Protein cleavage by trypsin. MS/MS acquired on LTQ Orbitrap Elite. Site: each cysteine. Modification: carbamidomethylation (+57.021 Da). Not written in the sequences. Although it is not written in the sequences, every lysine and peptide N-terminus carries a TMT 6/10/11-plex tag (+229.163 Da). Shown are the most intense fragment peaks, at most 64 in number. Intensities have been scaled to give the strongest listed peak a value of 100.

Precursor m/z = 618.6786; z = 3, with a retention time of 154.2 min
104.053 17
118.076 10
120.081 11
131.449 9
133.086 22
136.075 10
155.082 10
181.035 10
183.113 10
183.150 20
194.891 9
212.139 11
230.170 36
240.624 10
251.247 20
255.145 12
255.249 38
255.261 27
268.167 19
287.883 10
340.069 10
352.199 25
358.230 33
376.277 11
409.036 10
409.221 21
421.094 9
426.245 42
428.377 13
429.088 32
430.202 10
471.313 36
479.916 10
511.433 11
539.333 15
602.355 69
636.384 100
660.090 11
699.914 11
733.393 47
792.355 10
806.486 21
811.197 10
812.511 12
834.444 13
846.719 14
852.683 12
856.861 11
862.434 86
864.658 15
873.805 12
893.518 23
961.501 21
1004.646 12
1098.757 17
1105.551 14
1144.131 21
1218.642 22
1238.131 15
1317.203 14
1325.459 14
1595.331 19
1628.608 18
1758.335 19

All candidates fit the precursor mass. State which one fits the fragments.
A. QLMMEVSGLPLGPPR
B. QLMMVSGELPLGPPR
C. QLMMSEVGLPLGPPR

(A)
In terms of matched b and y ions, the counts are 13 for A, 9 for B and 10 for C.

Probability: 99%
Peaks accounted for: 636.384 (y6), 862.434 (b5), 602.355 (b3), 733.393 (b4), 426.245 (y4), 471.313 (b2), 230.170 (cleaved tag), 358.230 (b1), 352.199 (y3-17), 893.518 (y9), 1218.642 (b9), 409.221 (y4-17), 806.486 (y8), 961.501 (b6), 268.167 (GLP internal), 104.053 (imm. M), 539.333 (y5), 1105.551 (b8), 834.444 (a5), 255.145 (y2-17), 155.082 (GP internal)